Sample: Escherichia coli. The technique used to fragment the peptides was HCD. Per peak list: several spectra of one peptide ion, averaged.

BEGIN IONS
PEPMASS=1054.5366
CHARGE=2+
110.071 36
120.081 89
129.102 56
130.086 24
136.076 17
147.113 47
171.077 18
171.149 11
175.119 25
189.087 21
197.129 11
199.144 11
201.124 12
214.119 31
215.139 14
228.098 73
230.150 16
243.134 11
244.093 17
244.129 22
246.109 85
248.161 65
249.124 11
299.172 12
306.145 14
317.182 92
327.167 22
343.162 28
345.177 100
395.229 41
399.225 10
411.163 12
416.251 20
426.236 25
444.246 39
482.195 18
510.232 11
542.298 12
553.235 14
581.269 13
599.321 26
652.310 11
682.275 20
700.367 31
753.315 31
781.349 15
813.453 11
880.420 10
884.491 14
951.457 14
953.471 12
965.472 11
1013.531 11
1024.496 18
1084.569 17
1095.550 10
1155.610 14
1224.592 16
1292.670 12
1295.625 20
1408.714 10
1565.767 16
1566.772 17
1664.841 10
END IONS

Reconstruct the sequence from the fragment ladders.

Precursor m/z 1054.5366, charge 2+, neutral mass 2107.059 Da.

y series read C-terminus first; origin at water plus a proton (19.018):
y1 147.113: +128.095 = K
y2 248.161: +101.048 = T
y3 395.229: +147.068 = F
y4 542.298: +147.069 = F
y5 599.321: +57.023 = G
y6 700.367: +101.046 = T
y7 813.453: +113.086 = L/I
y8 884.491: +71.038 = A
y9 1013.531: +129.040 = E
y10 1084.569: +71.038 = A
y11 1155.610: +71.041 = A
y12 1292.670: +137.060 = H
y? 1565.767: +273.097 = a gap (could be S + W, in either order)
y? 1664.841: +99.074 = V
Step from the last y ion to MH+: 443.22 = an unassigned stretch

Reading the b ions from the N-terminus, with a proton (1.007) as the start:
b2 189.087: +188.080 = a gap (could be G + M, or S + T, in either order)
b3 246.109: +57.022 = G
b4 345.177: +99.068 = V
b5 444.246: +99.069 = V
b? 953.471: +509.225 = an unassigned stretch
b? 1095.550: +142.079 = maybe A + A
b? 1224.592: +129.042 = E
b? 1295.625: +71.033 = A
b? 1408.714: +113.089 = L/I
b? 1566.772: +158.058 = a gap (could be A + S, or G + T, in either order)

Putting the steps together: (188.080 Da)GVVV(273.097 Da)HAAEALTGFFTK. This is not a full sequence. Read L as L or I.

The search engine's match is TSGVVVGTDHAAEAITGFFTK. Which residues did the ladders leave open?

TS weighs 188.080, for the gap of 188.080.
GTD weighs 273.096, for the gap of 273.097.
Peptide mass: 2107.059 Da (calculated).

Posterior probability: 0.99
Ion assignments: imm. H (110.071), imm. F (120.081), y1-H2O (129.102), y1-NH3 (130.086), y1 (147.113), b2-H2O (171.077), int VV-CO (171.149), b2 (189.087), int IT-H2O (197.129), int VV (199.144), int IT (215.139), b3-H2O (228.098), y2-H2O (230.150), int SGV (244.129), b3 (246.109), y2 (248.161), int FT (249.124), int TGF (306.145), a4 (317.182), b4-H2O (327.167), int AAEA (343.162), b4 (345.177), y3 (395.229), int GTDH (411.163), a5 (416.251), b5-H2O (426.236), b5 (444.246), y4 (542.298), y5 (599.321), y6 (700.367), y7 (813.453), y8 (884.491), b10 (953.471), y9 (1013.531), y10 (1084.569), b12 (1095.550), y11 (1155.610), b13 (1224.592), y12 (1292.670), b14 (1295.625), b15 (1408.714), y15 (1565.767), b17 (1566.772), y16 (1664.841)